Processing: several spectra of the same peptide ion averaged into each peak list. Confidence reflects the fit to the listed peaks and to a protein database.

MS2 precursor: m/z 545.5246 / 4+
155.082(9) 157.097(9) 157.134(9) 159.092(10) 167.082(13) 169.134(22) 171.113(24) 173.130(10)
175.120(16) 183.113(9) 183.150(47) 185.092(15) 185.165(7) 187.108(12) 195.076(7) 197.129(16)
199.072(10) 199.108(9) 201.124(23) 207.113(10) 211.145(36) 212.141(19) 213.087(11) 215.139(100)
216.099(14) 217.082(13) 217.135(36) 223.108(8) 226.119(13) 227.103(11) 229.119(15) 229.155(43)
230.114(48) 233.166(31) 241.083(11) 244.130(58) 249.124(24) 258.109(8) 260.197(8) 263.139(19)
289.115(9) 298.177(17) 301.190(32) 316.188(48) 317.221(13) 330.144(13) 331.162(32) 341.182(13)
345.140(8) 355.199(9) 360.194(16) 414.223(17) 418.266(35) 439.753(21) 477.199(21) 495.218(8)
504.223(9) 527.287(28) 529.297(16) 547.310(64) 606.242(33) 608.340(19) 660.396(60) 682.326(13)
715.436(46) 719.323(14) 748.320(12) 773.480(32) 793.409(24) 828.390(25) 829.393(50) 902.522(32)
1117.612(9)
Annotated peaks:
mz,ion
260.197,y2
317.221,y3
418.266,y4
547.310,y5
660.396,y6
773.480,y7
902.522,y8
1117.612,y10
748.320,b7
201.124,y4-NH3²⁺
529.297,y5-H2O
212.141,a3
289.115,int SNS
330.144,int NSQ
345.140,int SQE
477.199,int PSYE
606.242,int PSYEE
719.323,int PSYEEL
Call: AAPSYEELSNSQELLETGIK [good]
Molecular formula: C94H151N23O36
Monoisotopic mass: 2178.0692 Da
Bonds covered: 9 of 19

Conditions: The sample comes from Escherichia coli. Fragmentation = HCD.